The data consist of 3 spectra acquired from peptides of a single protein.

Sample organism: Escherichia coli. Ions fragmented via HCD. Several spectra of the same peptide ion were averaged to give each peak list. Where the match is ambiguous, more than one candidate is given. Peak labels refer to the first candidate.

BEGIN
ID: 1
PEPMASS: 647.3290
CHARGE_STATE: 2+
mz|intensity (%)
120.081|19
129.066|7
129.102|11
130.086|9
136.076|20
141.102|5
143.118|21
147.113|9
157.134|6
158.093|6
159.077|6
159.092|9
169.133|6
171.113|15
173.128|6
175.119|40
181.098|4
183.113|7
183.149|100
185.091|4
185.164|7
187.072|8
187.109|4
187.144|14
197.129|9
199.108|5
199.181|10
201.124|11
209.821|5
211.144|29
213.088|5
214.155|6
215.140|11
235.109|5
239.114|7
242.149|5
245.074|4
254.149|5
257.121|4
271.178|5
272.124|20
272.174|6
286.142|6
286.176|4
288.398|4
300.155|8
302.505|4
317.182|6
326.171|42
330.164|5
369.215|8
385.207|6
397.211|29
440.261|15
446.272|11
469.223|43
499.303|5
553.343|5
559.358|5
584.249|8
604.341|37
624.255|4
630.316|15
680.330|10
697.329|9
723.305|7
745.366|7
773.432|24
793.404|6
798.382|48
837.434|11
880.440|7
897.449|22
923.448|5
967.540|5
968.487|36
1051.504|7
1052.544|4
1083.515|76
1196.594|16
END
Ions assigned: y1 +R 175.119, y3 +YM 469.223, y4 +D 584.249, y5 +L 697.329, y6 +T 798.382, y7 +V 897.449, y8 +A 968.487, y9 +D 1083.515, y10 +I 1196.594, b2 +PI 211.144, b3 +D 326.171, b4 +A 397.211, y1-NH3 158.093, a2 183.149, a4 369.215, int. AV-CO 143.118, int. DA-CO 159.077, int. AV 171.113, int. VT-CO 173.128, int. VT-H2O 183.113, int. DA 187.072, int. TL-CO 187.144, int. TL-H2O 197.129, int. VT 201.124, int. TL 215.140, int. DAV 286.142, int. IDA 300.155, int. TLD 330.164, imm Y 136.076
Best candidate: PIDAVTLDYMR [99%]

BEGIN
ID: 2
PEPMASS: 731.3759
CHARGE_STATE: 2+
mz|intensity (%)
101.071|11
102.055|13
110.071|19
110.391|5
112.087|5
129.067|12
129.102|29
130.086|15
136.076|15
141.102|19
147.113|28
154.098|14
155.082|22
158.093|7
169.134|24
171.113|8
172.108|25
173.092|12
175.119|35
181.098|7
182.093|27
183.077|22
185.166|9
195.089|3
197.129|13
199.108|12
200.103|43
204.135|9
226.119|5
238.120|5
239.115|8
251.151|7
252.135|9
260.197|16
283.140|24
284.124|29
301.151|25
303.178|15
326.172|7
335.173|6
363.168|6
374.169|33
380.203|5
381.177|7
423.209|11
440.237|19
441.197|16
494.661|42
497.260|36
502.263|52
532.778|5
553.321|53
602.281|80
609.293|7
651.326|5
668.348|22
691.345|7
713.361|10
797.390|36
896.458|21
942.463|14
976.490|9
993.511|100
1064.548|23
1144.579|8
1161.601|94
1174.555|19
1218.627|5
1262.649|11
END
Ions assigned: y1 +R 175.119, y3 +GA 303.178, y4 +H 440.237, y5 +I 553.321, y6 +D 668.348, y7 +E 797.390, y8 +V 896.458, y9 +P 993.511, y9 2+ 497.260, y10 +A 1064.548, y10 2+ 532.778, y11 +P 1161.601, y12 +T 1262.649, b2 +QA 200.103, b3 +T 301.151, y1-NH3 158.093, y4-NH3 423.209, y6-NH3 651.326, y9-NH3 976.490, y11-NH3 1144.579, b2-H2O 182.093, b2-NH3 183.077, b3-H2O 283.140, b3-NH3 284.124, b4-NH3 381.177, a1 101.071, a2 172.108, int. GA 129.067, int. AT-H2O 155.082, int. PV-CO 169.134, int. TP-CO 171.113, int. AT 173.092, int. TP-H2O 181.098, int. HG 195.089, int. PV 197.129, int. TP 199.108, int. IH 251.151, int. PVE 326.172, int. PVED 441.197, int. PAPVED 609.293, int. PVEDIH 691.345, imm E 102.055, imm H 110.071, imm R-NH3 112.087
Best candidate: QATPAPVEDIHGAR [99%]

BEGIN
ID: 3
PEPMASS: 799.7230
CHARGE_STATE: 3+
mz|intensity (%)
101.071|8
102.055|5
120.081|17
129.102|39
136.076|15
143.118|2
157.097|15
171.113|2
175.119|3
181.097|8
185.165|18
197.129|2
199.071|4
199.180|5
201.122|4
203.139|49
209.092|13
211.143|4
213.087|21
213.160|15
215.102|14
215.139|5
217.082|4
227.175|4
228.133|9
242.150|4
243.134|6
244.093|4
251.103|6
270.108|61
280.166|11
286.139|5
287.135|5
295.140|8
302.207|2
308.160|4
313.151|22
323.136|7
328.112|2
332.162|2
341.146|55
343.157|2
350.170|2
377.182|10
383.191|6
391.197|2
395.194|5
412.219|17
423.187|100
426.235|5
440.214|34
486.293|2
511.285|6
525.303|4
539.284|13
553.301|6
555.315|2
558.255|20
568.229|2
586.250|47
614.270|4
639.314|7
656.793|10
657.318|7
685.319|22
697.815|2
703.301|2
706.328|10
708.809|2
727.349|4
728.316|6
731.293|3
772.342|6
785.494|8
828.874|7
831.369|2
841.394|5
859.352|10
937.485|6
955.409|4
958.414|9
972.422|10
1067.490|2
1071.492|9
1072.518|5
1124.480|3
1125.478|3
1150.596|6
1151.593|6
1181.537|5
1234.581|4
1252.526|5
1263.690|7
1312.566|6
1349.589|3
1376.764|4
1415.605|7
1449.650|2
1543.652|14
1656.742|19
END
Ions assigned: y2 +IA 203.139, y3 +V 302.207, b2 +Q(-17.03)P 209.092, b3 +V 308.160, b4 +D 423.187, b5 +Y 586.250, b6 +V 685.319, b10 1124.480, b12 +QY 1415.605, b13 +Q 1543.652, b13 2+ 772.342, b14 +L 1656.742, b14 2+ 828.874, a2 181.097, a3 280.166, a4 395.194, a5 558.255, a6 657.318, int. GAV 228.133, int. DGA 244.093, int. PDG 270.108, int. PDGA 341.146, int. DGAV 343.157, int. LPDG 383.191, int. PDGAV 440.214, int. PDGAVV 539.284, imm Q 101.071, imm Y 136.076, b10 isotope 1125.478
Best candidate: Q(-17.03)PVDYVMNGHQYQLPDGAVVIA [99%]

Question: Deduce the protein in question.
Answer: Aconitate hydratase A (acnA, P25516).

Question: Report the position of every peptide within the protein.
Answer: PIDAVTLDYMR (318-328), QPVDYVMNGHQYQLPDGAVVIA (409-430), QATPAPVEDIHGAR (650-663).

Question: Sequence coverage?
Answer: They account for 47 of the protein's 891 residues (5%).